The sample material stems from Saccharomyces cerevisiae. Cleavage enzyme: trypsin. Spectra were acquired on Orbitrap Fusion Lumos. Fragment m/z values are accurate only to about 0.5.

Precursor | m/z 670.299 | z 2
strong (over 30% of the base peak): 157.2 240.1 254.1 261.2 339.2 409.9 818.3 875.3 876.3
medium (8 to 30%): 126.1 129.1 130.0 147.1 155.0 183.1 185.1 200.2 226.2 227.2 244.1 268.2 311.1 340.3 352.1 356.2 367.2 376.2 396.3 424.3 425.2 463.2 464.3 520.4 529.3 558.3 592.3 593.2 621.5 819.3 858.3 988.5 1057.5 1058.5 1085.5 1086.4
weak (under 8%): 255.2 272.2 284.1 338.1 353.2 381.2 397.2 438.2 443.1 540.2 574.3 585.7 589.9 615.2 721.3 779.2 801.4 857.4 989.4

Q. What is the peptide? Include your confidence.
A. ALS[Phospho]LGPEESDNK (99%)

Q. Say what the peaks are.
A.
147.1,y1
261.2,y2
376.2,y3
463.2,y4
592.3,y5
721.3,y6
818.3,y7
409.9,y7^2
875.3,y8
438.2,y8^2
988.5,y9
185.1,b2
352.1,b3
129.1,y1-H2O
244.1,y2-NH3
574.3,y5-H2O
801.4,y7-NH3
857.4,y8-H2O
858.3,y8-NH3
1057.5,y10-H3PO4
529.3,y10-H3PO4^2
585.7,y11-H3PO4^2
254.1,b3-H3PO4
367.2,b4-H3PO4
424.3,b5-H3PO4
779.2,b8-H3PO4
157.2,a2
621.5,precursor-H3PO4^2
425.2,b5-H3PO4 isotope
464.3,y4 isotope
593.2,y5 isotope
819.3,y7 isotope
876.3,y8 isotope
989.4,y9 isotope
1058.5,y10-H3PO4 isotope

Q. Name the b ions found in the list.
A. b2 and b3.